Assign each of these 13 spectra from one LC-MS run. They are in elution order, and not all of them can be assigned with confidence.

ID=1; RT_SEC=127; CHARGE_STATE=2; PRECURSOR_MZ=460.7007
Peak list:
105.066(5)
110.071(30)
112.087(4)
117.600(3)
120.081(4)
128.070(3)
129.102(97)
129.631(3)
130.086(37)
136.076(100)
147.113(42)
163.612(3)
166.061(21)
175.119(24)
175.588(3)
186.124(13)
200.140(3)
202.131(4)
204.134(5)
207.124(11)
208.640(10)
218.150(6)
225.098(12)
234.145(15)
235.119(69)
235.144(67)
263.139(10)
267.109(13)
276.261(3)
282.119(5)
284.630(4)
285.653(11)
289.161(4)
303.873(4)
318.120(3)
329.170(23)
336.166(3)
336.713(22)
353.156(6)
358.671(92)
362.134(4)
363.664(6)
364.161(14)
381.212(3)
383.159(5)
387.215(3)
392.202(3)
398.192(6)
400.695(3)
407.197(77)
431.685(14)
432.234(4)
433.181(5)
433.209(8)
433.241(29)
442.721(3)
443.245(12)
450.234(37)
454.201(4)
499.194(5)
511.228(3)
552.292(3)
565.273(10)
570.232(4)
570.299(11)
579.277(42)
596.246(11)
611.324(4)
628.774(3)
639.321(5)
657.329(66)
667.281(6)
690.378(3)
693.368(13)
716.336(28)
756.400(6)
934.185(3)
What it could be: none found
Part of the spectrum fits: YVSHGATGK (2+, m/z 460.24): y(1)+ 147.113, y(2)+ 204.134, b(2)+ 263.139, y(5)+ 433.241, y(6)+ 570.299, y(7)+ 657.329, b(7)+ 716.336, y(8)+ 756.400

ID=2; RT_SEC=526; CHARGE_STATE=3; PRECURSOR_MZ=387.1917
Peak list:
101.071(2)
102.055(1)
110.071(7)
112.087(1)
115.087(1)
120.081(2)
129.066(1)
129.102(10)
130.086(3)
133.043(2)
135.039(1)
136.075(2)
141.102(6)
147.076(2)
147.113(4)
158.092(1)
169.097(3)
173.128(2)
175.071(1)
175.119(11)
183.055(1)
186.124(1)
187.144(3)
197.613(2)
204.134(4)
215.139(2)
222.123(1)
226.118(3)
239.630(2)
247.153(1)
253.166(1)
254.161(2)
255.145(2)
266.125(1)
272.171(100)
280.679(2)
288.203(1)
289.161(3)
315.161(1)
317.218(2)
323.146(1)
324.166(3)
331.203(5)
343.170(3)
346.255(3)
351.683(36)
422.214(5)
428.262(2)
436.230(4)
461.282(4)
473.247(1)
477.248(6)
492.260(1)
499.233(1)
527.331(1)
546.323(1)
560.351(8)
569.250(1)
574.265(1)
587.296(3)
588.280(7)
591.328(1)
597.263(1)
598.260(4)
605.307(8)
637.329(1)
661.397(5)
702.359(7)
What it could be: unassigned

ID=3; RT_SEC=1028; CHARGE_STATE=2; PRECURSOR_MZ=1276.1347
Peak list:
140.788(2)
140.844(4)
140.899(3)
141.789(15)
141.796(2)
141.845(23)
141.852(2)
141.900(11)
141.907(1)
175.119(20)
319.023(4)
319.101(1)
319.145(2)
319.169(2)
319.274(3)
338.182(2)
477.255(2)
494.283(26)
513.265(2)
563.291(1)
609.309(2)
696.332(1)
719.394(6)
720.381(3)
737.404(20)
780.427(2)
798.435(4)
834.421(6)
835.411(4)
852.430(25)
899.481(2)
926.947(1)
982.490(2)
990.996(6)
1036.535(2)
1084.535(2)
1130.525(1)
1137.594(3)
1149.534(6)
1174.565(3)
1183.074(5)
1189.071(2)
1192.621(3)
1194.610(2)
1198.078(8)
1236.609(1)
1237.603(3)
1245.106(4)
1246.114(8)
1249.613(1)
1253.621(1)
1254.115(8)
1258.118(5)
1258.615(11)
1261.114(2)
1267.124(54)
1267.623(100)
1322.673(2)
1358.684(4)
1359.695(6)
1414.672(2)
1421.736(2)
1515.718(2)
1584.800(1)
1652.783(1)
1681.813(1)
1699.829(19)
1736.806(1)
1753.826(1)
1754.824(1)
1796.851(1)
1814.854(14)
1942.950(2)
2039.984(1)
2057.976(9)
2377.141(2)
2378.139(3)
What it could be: unknown

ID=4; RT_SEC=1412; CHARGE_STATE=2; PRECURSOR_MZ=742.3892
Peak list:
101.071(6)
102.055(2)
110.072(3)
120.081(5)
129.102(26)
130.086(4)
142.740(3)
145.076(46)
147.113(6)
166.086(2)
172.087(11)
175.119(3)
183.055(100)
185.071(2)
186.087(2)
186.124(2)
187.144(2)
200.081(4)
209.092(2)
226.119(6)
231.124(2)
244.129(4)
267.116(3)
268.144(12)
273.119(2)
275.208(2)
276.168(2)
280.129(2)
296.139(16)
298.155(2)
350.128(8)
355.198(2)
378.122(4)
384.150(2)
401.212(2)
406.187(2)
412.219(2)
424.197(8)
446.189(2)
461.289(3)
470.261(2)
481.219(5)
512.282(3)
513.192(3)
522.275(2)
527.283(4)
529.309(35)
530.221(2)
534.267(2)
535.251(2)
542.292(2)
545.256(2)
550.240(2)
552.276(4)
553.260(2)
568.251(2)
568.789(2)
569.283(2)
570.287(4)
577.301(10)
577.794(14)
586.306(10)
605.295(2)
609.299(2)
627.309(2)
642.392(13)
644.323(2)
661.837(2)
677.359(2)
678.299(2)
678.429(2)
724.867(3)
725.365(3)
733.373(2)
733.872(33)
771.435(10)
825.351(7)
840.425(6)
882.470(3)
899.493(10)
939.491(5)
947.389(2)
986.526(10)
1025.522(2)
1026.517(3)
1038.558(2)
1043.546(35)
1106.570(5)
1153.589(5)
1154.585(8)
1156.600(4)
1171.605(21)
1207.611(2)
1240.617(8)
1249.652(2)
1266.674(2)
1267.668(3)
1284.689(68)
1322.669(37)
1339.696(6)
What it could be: not identified

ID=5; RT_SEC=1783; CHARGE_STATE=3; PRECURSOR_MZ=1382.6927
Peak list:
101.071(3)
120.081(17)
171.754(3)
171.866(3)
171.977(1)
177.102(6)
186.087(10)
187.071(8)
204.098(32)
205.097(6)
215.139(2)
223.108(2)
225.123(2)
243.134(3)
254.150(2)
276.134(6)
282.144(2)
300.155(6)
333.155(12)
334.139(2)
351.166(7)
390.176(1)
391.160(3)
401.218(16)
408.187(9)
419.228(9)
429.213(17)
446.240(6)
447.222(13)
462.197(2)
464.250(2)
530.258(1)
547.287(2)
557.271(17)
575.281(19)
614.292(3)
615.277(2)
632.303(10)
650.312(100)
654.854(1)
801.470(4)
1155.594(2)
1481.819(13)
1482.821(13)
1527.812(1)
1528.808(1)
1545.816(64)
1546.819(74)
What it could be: no reliable match

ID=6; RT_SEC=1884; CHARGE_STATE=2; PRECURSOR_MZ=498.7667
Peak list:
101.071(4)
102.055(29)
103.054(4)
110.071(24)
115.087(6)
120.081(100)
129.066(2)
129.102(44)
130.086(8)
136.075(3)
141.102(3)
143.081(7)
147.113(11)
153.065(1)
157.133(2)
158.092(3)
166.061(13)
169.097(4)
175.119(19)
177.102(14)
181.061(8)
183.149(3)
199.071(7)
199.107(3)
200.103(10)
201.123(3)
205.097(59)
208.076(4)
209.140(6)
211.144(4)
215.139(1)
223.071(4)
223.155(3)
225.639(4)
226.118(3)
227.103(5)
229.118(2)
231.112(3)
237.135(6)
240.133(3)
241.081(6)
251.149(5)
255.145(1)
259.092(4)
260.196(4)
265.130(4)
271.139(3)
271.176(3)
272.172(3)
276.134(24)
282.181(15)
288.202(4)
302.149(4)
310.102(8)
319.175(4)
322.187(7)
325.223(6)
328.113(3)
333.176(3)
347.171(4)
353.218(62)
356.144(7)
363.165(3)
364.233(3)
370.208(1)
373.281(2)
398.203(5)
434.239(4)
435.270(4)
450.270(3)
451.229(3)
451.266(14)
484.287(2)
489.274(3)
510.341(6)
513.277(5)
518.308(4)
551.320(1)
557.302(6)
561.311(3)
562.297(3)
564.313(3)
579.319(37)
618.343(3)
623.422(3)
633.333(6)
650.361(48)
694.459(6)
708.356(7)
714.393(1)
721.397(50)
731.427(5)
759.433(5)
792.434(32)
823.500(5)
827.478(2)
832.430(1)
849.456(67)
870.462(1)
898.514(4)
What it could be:
1. FGDKLNFR (prob. 50%)
Labelled peaks:
m/z 120.081: F immonium
m/z 158.092: y(1)-NH3+
m/z 175.119: y(1)+
m/z 177.102: a(2)+
m/z 205.097: b(2)+
m/z 322.187: y(2)+
m/z 792.434: y(6)+
m/z 832.430: y(7)-NH3+
m/z 849.456: y(7)+
Probable second peptide in the scan: LKGSGNLEAIHIIK (3+, m/z 498.30): y(1)+ 147.113, y(2)+ 260.196, y(3)+ 373.281, y(4)+ 510.341, b(6)+ 557.302, y(5)+ 623.422, y(6)+ 694.459, y(7)+ 823.500, b(9)+ 870.462

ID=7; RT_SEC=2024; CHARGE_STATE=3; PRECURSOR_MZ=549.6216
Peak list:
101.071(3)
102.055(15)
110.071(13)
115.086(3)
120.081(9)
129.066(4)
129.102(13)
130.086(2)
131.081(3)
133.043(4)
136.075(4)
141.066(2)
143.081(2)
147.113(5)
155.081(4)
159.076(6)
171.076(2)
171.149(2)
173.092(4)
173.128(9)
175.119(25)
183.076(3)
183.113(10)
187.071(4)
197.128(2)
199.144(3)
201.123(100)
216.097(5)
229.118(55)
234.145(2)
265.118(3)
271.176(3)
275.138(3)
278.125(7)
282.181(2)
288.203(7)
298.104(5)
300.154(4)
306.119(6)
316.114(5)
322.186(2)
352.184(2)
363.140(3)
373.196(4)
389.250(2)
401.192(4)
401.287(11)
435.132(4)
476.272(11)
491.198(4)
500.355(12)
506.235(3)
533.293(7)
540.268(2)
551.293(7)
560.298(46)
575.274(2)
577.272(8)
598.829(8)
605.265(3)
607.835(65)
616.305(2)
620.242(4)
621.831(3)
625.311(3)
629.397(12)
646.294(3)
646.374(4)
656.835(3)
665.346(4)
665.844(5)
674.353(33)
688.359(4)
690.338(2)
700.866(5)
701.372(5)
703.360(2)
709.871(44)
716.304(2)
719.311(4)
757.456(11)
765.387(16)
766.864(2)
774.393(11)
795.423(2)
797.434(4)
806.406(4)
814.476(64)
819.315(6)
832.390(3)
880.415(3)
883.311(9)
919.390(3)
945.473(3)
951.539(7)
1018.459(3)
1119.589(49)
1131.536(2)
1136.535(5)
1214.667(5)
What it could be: unidentified

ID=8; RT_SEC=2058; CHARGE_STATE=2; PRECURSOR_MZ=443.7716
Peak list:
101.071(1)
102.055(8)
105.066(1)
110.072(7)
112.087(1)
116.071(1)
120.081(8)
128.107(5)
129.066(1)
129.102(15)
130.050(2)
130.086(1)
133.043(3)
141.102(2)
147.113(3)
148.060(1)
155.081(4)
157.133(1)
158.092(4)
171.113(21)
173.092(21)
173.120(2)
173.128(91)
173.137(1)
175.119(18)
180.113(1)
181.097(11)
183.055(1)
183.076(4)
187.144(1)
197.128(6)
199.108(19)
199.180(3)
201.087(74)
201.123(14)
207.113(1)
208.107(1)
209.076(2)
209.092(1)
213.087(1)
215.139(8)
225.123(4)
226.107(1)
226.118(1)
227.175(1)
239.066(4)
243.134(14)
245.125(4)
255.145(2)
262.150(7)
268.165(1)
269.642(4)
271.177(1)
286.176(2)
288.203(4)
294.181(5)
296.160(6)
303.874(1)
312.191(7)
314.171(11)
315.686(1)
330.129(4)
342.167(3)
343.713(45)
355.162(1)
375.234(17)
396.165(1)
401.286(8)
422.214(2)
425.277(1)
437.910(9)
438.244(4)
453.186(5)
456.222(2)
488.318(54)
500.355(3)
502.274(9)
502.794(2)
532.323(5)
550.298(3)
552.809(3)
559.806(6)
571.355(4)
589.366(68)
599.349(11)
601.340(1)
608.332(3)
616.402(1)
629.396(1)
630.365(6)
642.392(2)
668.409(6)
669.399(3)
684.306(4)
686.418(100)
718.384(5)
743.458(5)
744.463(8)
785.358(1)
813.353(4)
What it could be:
1. SIPTLISR (prob. 95%)
Labelled peaks:
m/z 112.087: R-NH3 immonium
m/z 158.092: y(1)-NH3+
m/z 171.113: internal PT-CO
m/z 173.128: a(2)+
m/z 175.119: y(1)+
m/z 181.097: internal PT-H2O
m/z 187.144: internal TL-CO
m/z 197.128: internal TL-H2O
m/z 199.108: internal PT
m/z 199.180: internal LI-CO
m/z 201.123: b(2)+
m/z 215.139: internal TL
m/z 227.175: internal LI
m/z 245.125: y(2)-NH3+
m/z 262.150: y(2)+
m/z 294.181: internal IPT-H2O
m/z 312.191: internal IPT
m/z 343.713: y(6)++
m/z 375.234: y(3)+
m/z 425.277: internal IPTL
m/z 488.318: y(4)+
m/z 571.355: y(5)-H2O+
m/z 589.366: y(5)+
m/z 668.409: y(6)-H2O+
m/z 686.418: y(6)+

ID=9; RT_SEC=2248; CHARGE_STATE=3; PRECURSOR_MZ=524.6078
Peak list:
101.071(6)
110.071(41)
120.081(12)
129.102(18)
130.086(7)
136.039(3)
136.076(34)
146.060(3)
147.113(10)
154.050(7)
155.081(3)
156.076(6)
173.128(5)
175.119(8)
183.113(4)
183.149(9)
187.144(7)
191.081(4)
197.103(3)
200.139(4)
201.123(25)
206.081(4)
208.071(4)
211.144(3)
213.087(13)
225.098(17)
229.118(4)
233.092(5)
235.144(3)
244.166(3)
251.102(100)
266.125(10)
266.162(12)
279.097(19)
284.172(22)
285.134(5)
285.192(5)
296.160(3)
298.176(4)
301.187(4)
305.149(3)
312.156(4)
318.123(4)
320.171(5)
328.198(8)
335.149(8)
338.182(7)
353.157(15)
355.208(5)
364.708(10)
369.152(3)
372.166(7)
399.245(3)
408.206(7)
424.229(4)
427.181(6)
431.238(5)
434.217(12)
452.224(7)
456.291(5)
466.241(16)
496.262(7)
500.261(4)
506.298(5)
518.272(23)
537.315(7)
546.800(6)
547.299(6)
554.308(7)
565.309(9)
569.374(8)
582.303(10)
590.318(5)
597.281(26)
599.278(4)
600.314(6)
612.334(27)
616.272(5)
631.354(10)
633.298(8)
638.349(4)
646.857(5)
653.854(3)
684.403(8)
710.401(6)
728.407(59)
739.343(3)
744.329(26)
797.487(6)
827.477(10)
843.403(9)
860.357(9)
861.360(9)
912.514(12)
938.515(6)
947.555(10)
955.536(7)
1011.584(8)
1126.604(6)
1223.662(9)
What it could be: no peptide assigned

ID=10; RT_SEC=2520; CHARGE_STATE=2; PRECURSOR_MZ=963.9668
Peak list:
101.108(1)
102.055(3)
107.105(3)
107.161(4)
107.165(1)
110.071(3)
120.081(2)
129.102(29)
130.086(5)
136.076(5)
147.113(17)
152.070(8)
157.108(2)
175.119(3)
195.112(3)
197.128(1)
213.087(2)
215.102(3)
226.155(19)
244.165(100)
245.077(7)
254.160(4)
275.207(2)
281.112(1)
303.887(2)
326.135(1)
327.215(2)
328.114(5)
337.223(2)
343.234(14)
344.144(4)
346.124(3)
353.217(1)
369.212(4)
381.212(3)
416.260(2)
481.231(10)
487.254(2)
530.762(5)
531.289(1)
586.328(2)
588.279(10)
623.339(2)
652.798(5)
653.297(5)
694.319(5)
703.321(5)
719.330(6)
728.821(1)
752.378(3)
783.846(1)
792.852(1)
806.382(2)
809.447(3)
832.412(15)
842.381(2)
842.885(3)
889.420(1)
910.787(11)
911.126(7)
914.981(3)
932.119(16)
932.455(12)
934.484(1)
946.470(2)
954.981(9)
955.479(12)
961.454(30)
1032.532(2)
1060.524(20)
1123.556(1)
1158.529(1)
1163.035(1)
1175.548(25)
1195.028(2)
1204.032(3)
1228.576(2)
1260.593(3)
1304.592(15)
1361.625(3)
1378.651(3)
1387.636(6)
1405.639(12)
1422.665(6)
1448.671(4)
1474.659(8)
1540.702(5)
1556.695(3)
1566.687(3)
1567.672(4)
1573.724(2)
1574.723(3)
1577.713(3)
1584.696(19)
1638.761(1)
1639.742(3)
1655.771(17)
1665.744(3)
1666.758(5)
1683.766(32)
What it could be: no confident match

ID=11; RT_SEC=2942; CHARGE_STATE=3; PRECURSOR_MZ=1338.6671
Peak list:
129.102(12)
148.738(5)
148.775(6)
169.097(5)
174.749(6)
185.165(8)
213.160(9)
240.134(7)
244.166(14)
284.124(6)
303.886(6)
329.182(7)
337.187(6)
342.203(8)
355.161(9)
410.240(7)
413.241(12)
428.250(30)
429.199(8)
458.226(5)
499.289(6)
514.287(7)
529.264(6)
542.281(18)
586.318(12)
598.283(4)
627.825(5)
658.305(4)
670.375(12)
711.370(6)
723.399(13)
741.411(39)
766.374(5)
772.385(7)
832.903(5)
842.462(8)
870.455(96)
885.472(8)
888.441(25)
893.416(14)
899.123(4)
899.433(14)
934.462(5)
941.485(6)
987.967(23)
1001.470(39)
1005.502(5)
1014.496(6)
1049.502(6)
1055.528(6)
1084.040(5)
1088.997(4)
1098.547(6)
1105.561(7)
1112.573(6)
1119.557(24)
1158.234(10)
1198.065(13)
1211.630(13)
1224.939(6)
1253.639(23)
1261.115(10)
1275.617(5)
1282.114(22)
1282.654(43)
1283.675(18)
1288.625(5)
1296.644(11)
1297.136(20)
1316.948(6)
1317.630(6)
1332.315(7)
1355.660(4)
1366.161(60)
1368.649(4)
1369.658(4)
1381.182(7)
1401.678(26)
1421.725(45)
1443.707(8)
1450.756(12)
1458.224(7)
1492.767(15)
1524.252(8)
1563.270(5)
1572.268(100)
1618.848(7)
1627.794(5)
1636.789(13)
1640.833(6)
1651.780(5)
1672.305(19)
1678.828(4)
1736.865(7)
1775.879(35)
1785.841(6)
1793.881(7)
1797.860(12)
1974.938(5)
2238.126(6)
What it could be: no peptide assigned

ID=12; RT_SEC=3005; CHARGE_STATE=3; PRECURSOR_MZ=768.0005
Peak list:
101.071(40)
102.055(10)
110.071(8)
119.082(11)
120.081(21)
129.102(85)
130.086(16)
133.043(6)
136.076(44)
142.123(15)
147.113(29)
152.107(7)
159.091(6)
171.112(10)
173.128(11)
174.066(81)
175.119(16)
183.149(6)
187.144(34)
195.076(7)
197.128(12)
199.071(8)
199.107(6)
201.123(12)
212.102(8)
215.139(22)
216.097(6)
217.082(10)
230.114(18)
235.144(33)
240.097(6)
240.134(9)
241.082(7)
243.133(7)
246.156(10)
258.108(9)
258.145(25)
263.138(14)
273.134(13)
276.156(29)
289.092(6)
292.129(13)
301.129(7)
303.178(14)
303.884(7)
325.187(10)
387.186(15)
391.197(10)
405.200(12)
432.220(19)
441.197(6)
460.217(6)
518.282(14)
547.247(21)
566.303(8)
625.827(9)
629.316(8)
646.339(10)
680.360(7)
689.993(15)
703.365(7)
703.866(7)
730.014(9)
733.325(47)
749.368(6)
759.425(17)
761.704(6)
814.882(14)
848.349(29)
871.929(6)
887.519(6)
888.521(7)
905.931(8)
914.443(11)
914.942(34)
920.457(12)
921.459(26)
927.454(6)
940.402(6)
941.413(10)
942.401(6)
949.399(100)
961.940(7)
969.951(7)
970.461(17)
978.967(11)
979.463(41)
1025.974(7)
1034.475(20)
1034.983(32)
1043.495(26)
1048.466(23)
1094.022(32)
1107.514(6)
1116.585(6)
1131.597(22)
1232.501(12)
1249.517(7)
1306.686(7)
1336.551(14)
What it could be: unknown

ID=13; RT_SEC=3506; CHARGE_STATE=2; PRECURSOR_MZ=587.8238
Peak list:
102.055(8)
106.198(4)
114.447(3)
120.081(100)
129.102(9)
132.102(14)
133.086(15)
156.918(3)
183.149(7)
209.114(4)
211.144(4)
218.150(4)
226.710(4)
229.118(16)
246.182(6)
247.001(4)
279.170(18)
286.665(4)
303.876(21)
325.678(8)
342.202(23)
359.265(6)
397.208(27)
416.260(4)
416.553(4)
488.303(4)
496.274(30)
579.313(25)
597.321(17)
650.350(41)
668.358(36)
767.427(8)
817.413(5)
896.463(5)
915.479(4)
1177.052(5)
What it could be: not identified

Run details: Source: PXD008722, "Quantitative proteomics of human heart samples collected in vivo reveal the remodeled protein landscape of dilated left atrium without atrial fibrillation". Material from Homo sapiens was analysed. Conditions of this sample: material: right atrium biopsy; clinical group: mitral valve regurgitation; fraction: 1. Protease for the digest: trypsin. Instrument: Q Exactive (fragmentation by HCD).